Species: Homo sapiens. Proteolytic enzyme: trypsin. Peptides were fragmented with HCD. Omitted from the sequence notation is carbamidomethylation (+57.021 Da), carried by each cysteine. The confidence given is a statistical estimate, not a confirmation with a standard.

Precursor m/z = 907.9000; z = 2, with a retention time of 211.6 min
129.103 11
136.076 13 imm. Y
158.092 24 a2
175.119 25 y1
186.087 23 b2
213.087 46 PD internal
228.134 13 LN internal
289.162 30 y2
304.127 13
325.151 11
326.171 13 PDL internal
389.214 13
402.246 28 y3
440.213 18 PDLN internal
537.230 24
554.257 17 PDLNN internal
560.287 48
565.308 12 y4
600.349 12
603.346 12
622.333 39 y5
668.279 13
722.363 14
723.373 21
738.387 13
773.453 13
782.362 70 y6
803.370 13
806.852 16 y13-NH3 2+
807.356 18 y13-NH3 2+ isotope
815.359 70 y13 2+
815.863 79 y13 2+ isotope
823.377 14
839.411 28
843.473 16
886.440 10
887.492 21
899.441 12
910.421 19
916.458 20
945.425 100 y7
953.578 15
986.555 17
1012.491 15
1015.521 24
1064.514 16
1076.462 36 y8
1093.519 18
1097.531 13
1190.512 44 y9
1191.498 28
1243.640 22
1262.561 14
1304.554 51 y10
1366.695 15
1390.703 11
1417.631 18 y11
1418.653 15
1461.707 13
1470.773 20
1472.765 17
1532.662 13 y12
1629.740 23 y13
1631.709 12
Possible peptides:
1) NAPDLNNMYCGYINR (near certain)
Modified residues: only the fixed ones
Mass error: -1.2 ppm
Backbone bonds with an ion: 13 of 14
Neutral mass: 1813.785 Da